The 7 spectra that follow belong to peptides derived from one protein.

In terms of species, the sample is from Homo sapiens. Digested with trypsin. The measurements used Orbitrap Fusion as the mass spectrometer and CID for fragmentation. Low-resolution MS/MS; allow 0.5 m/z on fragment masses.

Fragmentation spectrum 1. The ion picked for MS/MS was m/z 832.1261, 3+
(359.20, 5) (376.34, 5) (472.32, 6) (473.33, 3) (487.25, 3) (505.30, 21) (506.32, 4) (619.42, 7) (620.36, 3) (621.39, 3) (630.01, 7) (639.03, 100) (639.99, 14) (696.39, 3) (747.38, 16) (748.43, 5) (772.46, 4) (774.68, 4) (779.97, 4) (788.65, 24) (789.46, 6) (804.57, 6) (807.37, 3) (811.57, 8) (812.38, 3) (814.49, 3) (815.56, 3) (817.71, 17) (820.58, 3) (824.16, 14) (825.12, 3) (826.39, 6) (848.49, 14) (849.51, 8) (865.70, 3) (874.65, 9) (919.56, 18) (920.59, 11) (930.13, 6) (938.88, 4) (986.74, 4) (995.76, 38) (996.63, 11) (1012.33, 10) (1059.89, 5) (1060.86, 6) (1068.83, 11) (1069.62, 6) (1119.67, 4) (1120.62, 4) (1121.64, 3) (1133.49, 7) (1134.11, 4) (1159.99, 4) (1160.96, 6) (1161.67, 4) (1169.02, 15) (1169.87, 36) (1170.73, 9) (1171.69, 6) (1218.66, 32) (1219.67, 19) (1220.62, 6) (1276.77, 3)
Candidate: (+229.16)-ELFQTPGTDK(+229.16)PTTDEK(+229.16)
Match confidence: high, 99%
Lower-ranked matches: none
Identified fragments:
(359.20, 5)(b1) (376.34, 5)(y1) (472.32, 6)(b2) (473.33, 3)(n/a) (487.25, 3)(n/a) (505.30, 21)(y2) (506.32, 4)(y2 M+1) (619.42, 7)(b3) (620.36, 3)(n/a) (621.39, 3)(n/a) (630.01, 7)(n/a) (639.03, 100)(y7(2+)) (639.99, 14)(n/a) (696.39, 3)(y8(2+)) (747.38, 16)(b4) (748.43, 5)(b4 M+1) (772.46, 4)(n/a) (774.68, 4)(n/a) (779.97, 4)(n/a) (788.65, 24)(b10(2+)) (789.46, 6)(n/a) (804.57, 6)(n/a) (807.37, 3)(n/a) (811.57, 8)(n/a) (812.38, 3)(n/a) (814.49, 3)(n/a) (815.56, 3)(n/a) (817.71, 17)(n/a) (820.58, 3)(n/a) (824.16, 14)(y11(2+)) (825.12, 3)(n/a) (826.39, 6)(n/a) (848.49, 14)(b5) (849.51, 8)(b5 M+1) (865.70, 3)(n/a) (874.65, 9)(y12(2+)) (919.56, 18)(y6) (920.59, 11)(y6 M+1) (930.13, 6)(n/a) (938.88, 4)(n/a) (986.74, 4)(n/a) (995.76, 38)(b14(2+)) (996.63, 11)(n/a) (1012.33, 10)(y14(2+)) (1059.89, 5)(n/a) (1060.86, 6)(n/a) (1068.83, 11)(y15(2+)) (1069.62, 6)(n/a) (1119.67, 4)(n/a) (1120.62, 4)(n/a) (1121.64, 3)(n/a) (1133.49, 7)(n/a) (1134.11, 4)(n/a) (1159.99, 4)(n/a) (1160.96, 6)(n/a) (1161.67, 4)(n/a) (1169.02, 15)(n/a) (1169.87, 36)(n/a) (1170.73, 9)(n/a) (1171.69, 6)(n/a) (1218.66, 32)(b9) (1219.67, 19)(b9 M+1) (1220.62, 6)(n/a) (1276.77, 3)(y7)

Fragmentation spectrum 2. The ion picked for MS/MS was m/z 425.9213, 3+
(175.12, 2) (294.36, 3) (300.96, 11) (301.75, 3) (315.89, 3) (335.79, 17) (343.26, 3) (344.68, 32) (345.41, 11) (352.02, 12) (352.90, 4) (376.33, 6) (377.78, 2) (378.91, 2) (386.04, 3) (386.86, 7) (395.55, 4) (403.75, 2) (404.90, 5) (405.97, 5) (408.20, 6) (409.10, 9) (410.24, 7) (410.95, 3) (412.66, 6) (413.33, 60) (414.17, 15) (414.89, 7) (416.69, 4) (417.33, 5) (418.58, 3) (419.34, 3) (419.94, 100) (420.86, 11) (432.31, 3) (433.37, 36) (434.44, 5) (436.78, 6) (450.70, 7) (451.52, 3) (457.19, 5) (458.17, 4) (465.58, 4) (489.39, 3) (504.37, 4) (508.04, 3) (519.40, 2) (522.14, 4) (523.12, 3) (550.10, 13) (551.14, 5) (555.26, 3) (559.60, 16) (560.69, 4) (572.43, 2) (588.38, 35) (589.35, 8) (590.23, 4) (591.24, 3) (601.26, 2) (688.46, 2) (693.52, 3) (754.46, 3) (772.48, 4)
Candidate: (+229.16)-NLMPSAGK(+229.16)
Match confidence: high, 99%
Lower-ranked matches: none
Identified fragments:
(175.12, 2)(n/a) (294.36, 3)(n/a) (300.96, 11)(n/a) (301.75, 3)(n/a) (315.89, 3)(n/a) (335.79, 17)(y5-H2O(2+)) (343.26, 3)(n/a) (344.68, 32)(y5(2+)) (345.41, 11)(n/a) (352.02, 12)(n/a) (352.90, 4)(n/a) (376.33, 6)(y1) (377.78, 2)(n/a) (378.91, 2)(n/a) (386.04, 3)(n/a) (386.86, 7)(n/a) (395.55, 4)(n/a) (403.75, 2)(n/a) (404.90, 5)(n/a) (405.97, 5)(n/a) (408.20, 6)(n/a) (409.10, 9)(n/a) (410.24, 7)(n/a) (410.95, 3)(n/a) (412.66, 6)(n/a) (413.33, 60)(b6-H2O(2+)) (414.17, 15)(n/a) (414.89, 7)(n/a) (416.69, 4)(n/a) (417.33, 5)(n/a) (418.58, 3)(n/a) (419.34, 3)(n/a) (419.94, 100)(precursor-H2O(3+)) (420.86, 11)(n/a) (432.31, 3)(n/a) (433.37, 36)(y2) (434.44, 5)(y2 M+1) (436.78, 6)(n/a) (450.70, 7)(n/a) (451.52, 3)(n/a) (457.19, 5)(n/a) (458.17, 4)(n/a) (465.58, 4)(n/a) (489.39, 3)(n/a) (504.37, 4)(y3) (508.04, 3)(n/a) (519.40, 2)(n/a) (522.14, 4)(n/a) (523.12, 3)(n/a) (550.10, 13)(n/a) (551.14, 5)(n/a) (555.26, 3)(n/a) (559.60, 16)(n/a) (560.69, 4)(n/a) (572.43, 2)(n/a) (588.38, 35)(b3) (589.35, 8)(b3 M+1) (590.23, 4)(n/a) (591.24, 3)(n/a) (601.26, 2)(n/a) (688.46, 2)(y5) (693.52, 3)(n/a) (754.46, 3)(n/a) (772.48, 4)(b5)

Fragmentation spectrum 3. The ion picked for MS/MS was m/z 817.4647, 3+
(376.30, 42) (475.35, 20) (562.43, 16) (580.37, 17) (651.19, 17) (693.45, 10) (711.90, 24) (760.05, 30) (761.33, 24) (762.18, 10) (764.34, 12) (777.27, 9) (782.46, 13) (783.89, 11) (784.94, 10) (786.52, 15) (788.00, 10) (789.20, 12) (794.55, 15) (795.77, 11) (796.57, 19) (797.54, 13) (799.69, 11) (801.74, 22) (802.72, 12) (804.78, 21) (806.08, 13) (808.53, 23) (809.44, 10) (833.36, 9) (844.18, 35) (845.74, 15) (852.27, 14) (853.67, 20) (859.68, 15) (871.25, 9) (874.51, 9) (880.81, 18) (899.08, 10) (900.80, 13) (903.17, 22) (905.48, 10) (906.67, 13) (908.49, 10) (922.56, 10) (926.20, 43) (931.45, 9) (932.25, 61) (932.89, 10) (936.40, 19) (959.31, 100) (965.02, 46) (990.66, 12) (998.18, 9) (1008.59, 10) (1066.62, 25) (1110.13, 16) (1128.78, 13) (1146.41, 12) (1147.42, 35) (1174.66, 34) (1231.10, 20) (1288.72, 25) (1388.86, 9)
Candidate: (+229.16)-TPK(+229.16)EEAQSLEDLAGFK(+229.16)
Match confidence: fairly high, 95%
Lower-ranked matches: none
Identified fragments:
(376.30, 42)(y1) (475.35, 20)(n/a) (562.43, 16)(y3-H2O) (580.37, 17)(y3) (651.19, 17)(n/a) (693.45, 10)(n/a) (711.90, 24)(n/a) (760.05, 30)(y12-H2O(2+)) (761.33, 24)(n/a) (762.18, 10)(n/a) (764.34, 12)(y5) (777.27, 9)(n/a) (782.46, 13)(n/a) (783.89, 11)(n/a) (784.94, 10)(n/a) (786.52, 15)(b10(2+)) (788.00, 10)(n/a) (789.20, 12)(n/a) (794.55, 15)(n/a) (795.77, 11)(n/a) (796.57, 19)(n/a) (797.54, 13)(n/a) (799.69, 11)(n/a) (801.74, 22)(n/a) (802.72, 12)(n/a) (804.78, 21)(n/a) (806.08, 13)(n/a) (808.53, 23)(n/a) (809.44, 10)(n/a) (833.36, 9)(y13(2+)) (844.18, 35)(b11(2+)) (845.74, 15)(n/a) (852.27, 14)(n/a) (853.67, 20)(n/a) (859.68, 15)(n/a) (871.25, 9)(n/a) (874.51, 9)(n/a) (880.81, 18)(n/a) (899.08, 10)(n/a) (900.80, 13)(b12(2+)) (903.17, 22)(n/a) (905.48, 10)(n/a) (906.67, 13)(n/a) (908.49, 10)(n/a) (922.56, 10)(n/a) (926.20, 43)(n/a) (931.45, 9)(n/a) (932.25, 61)(n/a) (932.89, 10)(n/a) (936.40, 19)(b13(2+)) (959.31, 100)(n/a) (965.02, 46)(b14(2+)) (990.66, 12)(n/a) (998.18, 9)(n/a) (1008.59, 10)(y7) (1066.62, 25)(n/a) (1110.13, 16)(n/a) (1128.78, 13)(n/a) (1146.41, 12)(n/a) (1147.42, 35)(n/a) (1174.66, 34)(n/a) (1231.10, 20)(n/a) (1288.72, 25)(n/a) (1388.86, 9)(n/a)

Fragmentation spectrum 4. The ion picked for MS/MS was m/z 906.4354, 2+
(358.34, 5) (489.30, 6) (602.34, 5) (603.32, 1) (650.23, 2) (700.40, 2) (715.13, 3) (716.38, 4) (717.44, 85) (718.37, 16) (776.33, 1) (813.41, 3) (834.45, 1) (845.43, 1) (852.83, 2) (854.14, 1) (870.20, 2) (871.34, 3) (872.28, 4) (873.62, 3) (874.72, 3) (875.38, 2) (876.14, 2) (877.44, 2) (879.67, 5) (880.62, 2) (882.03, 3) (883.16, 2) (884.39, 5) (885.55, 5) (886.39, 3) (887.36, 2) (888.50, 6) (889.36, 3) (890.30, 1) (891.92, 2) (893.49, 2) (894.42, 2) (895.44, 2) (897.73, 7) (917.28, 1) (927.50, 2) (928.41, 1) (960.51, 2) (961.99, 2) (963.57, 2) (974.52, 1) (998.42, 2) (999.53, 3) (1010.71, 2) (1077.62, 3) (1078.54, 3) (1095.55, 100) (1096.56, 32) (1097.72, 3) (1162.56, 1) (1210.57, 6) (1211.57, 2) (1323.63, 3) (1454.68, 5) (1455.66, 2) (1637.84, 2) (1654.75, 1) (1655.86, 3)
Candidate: (+229.16)-QMLDPANYGTGMER
Match confidence: high, 99%
Lower-ranked matches: none
Identified fragments:
(358.34, 5)(b1) (489.30, 6)(b2) (602.34, 5)(b3) (603.32, 1)(b3 M+1) (650.23, 2)(y6) (700.40, 2)(b4-NH3) (715.13, 3)(n/a) (716.38, 4)(n/a) (717.44, 85)(b4) (718.37, 16)(b4 M+1) (776.33, 1)(n/a) (813.41, 3)(y7) (834.45, 1)(n/a) (845.43, 1)(n/a) (852.83, 2)(n/a) (854.14, 1)(n/a) (870.20, 2)(n/a) (871.34, 3)(n/a) (872.28, 4)(n/a) (873.62, 3)(n/a) (874.72, 3)(n/a) (875.38, 2)(n/a) (876.14, 2)(n/a) (877.44, 2)(n/a) (879.67, 5)(n/a) (880.62, 2)(n/a) (882.03, 3)(n/a) (883.16, 2)(n/a) (884.39, 5)(n/a) (885.55, 5)(b6) (886.39, 3)(b6 M+1) (887.36, 2)(n/a) (888.50, 6)(n/a) (889.36, 3)(n/a) (890.30, 1)(n/a) (891.92, 2)(n/a) (893.49, 2)(n/a) (894.42, 2)(n/a) (895.44, 2)(n/a) (897.73, 7)(n/a) (917.28, 1)(n/a) (927.50, 2)(n/a) (928.41, 1)(n/a) (960.51, 2)(n/a) (961.99, 2)(n/a) (963.57, 2)(n/a) (974.52, 1)(n/a) (998.42, 2)(n/a) (999.53, 3)(b7) (1010.71, 2)(n/a) (1077.62, 3)(y10-H2O) (1078.54, 3)(y10-NH3) (1095.55, 100)(y10) (1096.56, 32)(y10 M+1) (1097.72, 3)(n/a) (1162.56, 1)(n/a) (1210.57, 6)(y11) (1211.57, 2)(y11 M+1) (1323.63, 3)(y12) (1454.68, 5)(y13) (1455.66, 2)(y13 M+1) (1637.84, 2)(b13) (1654.75, 1)(n/a) (1655.86, 3)(n/a)

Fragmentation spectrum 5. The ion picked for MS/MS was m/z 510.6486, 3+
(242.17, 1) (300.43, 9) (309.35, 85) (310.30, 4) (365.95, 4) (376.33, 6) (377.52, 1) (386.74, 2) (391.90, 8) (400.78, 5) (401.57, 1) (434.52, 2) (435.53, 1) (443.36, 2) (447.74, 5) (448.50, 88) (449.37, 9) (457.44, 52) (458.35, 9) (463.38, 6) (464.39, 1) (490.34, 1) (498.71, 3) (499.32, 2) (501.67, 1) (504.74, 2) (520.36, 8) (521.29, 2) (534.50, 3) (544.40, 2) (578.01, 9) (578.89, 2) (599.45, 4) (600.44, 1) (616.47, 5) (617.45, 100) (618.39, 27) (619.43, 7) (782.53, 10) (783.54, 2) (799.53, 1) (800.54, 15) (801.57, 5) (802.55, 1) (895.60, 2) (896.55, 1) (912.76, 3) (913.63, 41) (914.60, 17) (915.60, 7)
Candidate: (+229.16)-LDLAGTLPGSK(+229.16)
Match confidence: high, 99%
Lower-ranked matches: none
Identified fragments:
(242.17, 1)(n/a) (300.43, 9)(n/a) (309.35, 85)(y4(2+)) (310.30, 4)(n/a) (365.95, 4)(y5(2+)) (376.33, 6)(y1) (377.52, 1)(y1 M+1) (386.74, 2)(n/a) (391.90, 8)(b6-H2O(2+)) (400.78, 5)(b6(2+)) (401.57, 1)(n/a) (434.52, 2)(n/a) (435.53, 1)(n/a) (443.36, 2)(n/a) (447.74, 5)(n/a) (448.50, 88)(b7-H2O(2+)) (449.37, 9)(n/a) (457.44, 52)(b7(2+)) (458.35, 9)(n/a) (463.38, 6)(y2) (464.39, 1)(y2 M+1) (490.34, 1)(n/a) (498.71, 3)(n/a) (499.32, 2)(n/a) (501.67, 1)(n/a) (504.74, 2)(n/a) (520.36, 8)(y3) (521.29, 2)(y3 M+1) (534.50, 3)(b9(2+)) (544.40, 2)(n/a) (578.01, 9)(b10(2+)) (578.89, 2)(n/a) (599.45, 4)(y4-H2O) (600.44, 1)(y4-H2O M+1) (616.47, 5)(n/a) (617.45, 100)(y4) (618.39, 27)(y4 M+1) (619.43, 7)(n/a) (782.53, 10)(b6-H2O) (783.54, 2)(b6-H2O M+1) (799.53, 1)(n/a) (800.54, 15)(b6) (801.57, 5)(b6 M+1) (802.55, 1)(n/a) (895.60, 2)(b7-H2O) (896.55, 1)(b7-H2O M+1) (912.76, 3)(n/a) (913.63, 41)(b7) (914.60, 17)(b7 M+1) (915.60, 7)(n/a)

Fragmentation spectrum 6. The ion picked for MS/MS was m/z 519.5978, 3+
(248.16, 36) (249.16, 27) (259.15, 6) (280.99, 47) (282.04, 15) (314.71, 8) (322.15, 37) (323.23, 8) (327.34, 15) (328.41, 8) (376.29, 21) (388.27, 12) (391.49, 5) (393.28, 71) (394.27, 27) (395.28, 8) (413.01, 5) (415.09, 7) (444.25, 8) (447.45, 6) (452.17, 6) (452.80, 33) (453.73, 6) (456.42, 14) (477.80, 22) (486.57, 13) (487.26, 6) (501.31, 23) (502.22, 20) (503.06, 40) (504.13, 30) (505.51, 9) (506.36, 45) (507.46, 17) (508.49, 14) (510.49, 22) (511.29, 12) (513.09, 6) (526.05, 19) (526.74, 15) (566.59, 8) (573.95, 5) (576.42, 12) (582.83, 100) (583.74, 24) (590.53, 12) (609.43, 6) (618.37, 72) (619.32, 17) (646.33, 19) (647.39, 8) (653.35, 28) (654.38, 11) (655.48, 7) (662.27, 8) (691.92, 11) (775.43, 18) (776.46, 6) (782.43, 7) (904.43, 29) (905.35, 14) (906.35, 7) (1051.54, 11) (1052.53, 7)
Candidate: (+229.16)-ADTEEEFLAFR
Match confidence: high, 99%
Lower-ranked matches: none
Identified fragments:
(248.16, 36)(n/a) (249.16, 27)(n/a) (259.15, 6)(n/a) (280.99, 47)(n/a) (282.04, 15)(n/a) (314.71, 8)(n/a) (322.15, 37)(y2) (323.23, 8)(n/a) (327.34, 15)(y5(2+)) (328.41, 8)(n/a) (376.29, 21)(y3-NH3) (388.27, 12)(a2 or b5(2+)) (391.49, 5)(n/a) (393.28, 71)(y3) (394.27, 27)(n/a) (395.28, 8)(n/a) (413.01, 5)(n/a) (415.09, 7)(n/a) (444.25, 8)(n/a) (447.45, 6)(n/a) (452.17, 6)(n/a) (452.80, 33)(b6(2+)) (453.73, 6)(n/a) (456.42, 14)(y7(2+)) (477.80, 22)(n/a) (486.57, 13)(n/a) (487.26, 6)(n/a) (501.31, 23)(n/a) (502.22, 20)(n/a) (503.06, 40)(n/a) (504.13, 30)(n/a) (505.51, 9)(n/a) (506.36, 45)(y4) (507.46, 17)(y4 M+1) (508.49, 14)(n/a) (510.49, 22)(n/a) (511.29, 12)(n/a) (513.09, 6)(n/a) (526.05, 19)(n/a) (526.74, 15)(b7(2+)) (566.59, 8)(n/a) (573.95, 5)(b8-H2O(2+)) (576.42, 12)(n/a) (582.83, 100)(b8(2+)) (583.74, 24)(n/a) (590.53, 12)(n/a) (609.43, 6)(b9-H2O(2+)) (618.37, 72)(b9(2+)) (619.32, 17)(n/a) (646.33, 19)(b4) (647.39, 8)(b4 M+1) (653.35, 28)(y5) (654.38, 11)(y5 M+1) (655.48, 7)(n/a) (662.27, 8)(n/a) (691.92, 11)(b10(2+)) (775.43, 18)(b5) (776.46, 6)(b5 M+1) (782.43, 7)(y6) (904.43, 29)(b6) (905.35, 14)(b6 M+1) (906.35, 7)(n/a) (1051.54, 11)(b7) (1052.53, 7)(b7 M+1)

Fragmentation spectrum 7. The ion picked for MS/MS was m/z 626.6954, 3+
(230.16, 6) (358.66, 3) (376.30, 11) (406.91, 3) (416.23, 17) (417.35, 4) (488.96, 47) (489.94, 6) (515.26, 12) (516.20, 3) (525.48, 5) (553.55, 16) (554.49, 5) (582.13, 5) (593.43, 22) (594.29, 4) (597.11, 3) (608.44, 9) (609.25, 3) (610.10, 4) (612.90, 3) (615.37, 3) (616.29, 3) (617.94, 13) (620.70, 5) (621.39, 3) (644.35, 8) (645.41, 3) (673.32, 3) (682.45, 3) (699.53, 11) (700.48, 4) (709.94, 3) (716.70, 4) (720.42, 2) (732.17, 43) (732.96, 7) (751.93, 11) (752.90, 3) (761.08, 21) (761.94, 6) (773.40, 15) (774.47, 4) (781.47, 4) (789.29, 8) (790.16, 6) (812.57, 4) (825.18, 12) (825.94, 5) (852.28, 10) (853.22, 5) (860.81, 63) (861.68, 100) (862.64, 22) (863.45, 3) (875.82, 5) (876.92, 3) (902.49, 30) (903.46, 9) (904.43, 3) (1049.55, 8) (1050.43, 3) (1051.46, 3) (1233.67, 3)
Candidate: (+229.16)-ADVEEEFLALRK(+229.16)
Match confidence: high, 99%
Lower-ranked matches: none
Identified fragments:
(230.16, 6)(n/a) (358.66, 3)(n/a) (376.30, 11)(y1) (406.91, 3)(n/a) (416.23, 17)(b2) (417.35, 4)(b2 M+1) (488.96, 47)(y6(2+)) (489.94, 6)(n/a) (515.26, 12)(b3) (516.20, 3)(b3 M+1) (525.48, 5)(n/a) (553.55, 16)(y7(2+)) (554.49, 5)(n/a) (582.13, 5)(n/a) (593.43, 22)(n/a) (594.29, 4)(n/a) (597.11, 3)(n/a) (608.44, 9)(b9-H2O(2+)) (609.25, 3)(n/a) (610.10, 4)(n/a) (612.90, 3)(n/a) (615.37, 3)(n/a) (616.29, 3)(n/a) (617.94, 13)(y8(2+)) (620.70, 5)(n/a) (621.39, 3)(n/a) (644.35, 8)(b4) (645.41, 3)(n/a) (673.32, 3)(n/a) (682.45, 3)(y9(2+)) (699.53, 11)(y4-NH3) (700.48, 4)(y4-NH3 M+1) (709.94, 3)(n/a) (716.70, 4)(n/a) (720.42, 2)(n/a) (732.17, 43)(y10(2+)) (732.96, 7)(n/a) (751.93, 11)(b11(2+)) (752.90, 3)(n/a) (761.08, 21)(n/a) (761.94, 6)(n/a) (773.40, 15)(b5) (774.47, 4)(b5 M+1) (781.47, 4)(n/a) (789.29, 8)(n/a) (790.16, 6)(n/a) (812.57, 4)(y5-NH3) (825.18, 12)(n/a) (825.94, 5)(n/a) (852.28, 10)(n/a) (853.22, 5)(n/a) (860.81, 63)(n/a) (861.68, 100)(n/a) (862.64, 22)(n/a) (863.45, 3)(n/a) (875.82, 5)(n/a) (876.92, 3)(n/a) (902.49, 30)(b6) (903.46, 9)(b6 M+1) (904.43, 3)(n/a) (1049.55, 8)(b7) (1050.43, 3)(b7 M+1) (1051.46, 3)(n/a) (1233.67, 3)(b9)

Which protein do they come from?
Proliferation marker protein Ki-67 (MKI67, P46013).